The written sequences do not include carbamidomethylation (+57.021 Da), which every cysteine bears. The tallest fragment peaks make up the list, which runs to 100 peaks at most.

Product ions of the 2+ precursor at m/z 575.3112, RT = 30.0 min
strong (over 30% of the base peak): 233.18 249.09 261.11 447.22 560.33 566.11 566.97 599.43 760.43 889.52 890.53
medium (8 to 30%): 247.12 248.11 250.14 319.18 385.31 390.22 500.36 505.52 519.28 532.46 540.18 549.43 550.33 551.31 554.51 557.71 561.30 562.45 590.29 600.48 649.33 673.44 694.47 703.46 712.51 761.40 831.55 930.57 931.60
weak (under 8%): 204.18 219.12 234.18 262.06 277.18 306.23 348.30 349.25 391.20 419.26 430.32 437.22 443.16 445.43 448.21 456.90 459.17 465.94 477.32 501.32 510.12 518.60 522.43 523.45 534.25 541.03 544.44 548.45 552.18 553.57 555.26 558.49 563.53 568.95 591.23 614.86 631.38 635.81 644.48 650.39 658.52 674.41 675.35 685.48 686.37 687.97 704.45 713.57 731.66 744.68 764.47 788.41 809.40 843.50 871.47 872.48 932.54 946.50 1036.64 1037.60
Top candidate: LFESLLQDGK (confidence 99%)
Modified residues: none; Formula: C52H84N12O17; Theoretical neutral mass: 1148.6077 Da; Mass error: +0.1 ppm; Intensity explained: 45%; Observed mass: 1148.608 Da; Order taken from the database: L1-F2, G9-K10
Fragment matches: {"204.18": "y2+", "233.18": "a2+", "261.11": "b2+", "319.18": "y3+", "390.22": "b3+", "391.20": "b3+ 13C", "447.22": "y4+", "448.21": "y4+ 13C", "459.17": "b4-H2O+", "477.32": "b4+", "560.33": "y5+", "561.30": "y5+ 13C", "566.11": "parent-H2O++", "590.29": "b5+", "591.23": "b5+ 13C", "673.44": "y6+", "674.41": "y6+ 13C", "685.48": "b6-H2O+", "686.37": "b6-H2O+ 13C", "703.46": "b6+", "704.45": "b6+ 13C", "760.43": "y7+", "761.40": "y7+ 13C", "831.55": "b7+", "871.47": "y8-H2O+", "889.52": "y8+", "890.53": "y8+ 13C", "946.50": "b8+"}

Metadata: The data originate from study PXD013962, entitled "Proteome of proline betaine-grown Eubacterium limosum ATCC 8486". The specimen is from Eubacterium limosum. The study asks which enzymes let the human gut acetogen Eubacterium limosum demethylate proline betaine to N-methyl proline. Cells grown on defined medium with proline betaine were profiled by proteomics, and the proteomes were compared with lactate-grown cells to find the proline betaine:tetrahydrofolate methyltransferase system. The sample: strain: ATCC 8486; material: cells; medium: defined medium with 50 mM proline betaine; treatment: growth substrate proline betaine. Protease for the digest: trypsin. Data acquired on Orbitrap Fusion. Expect fragment mass errors of up to 0.5 m/z.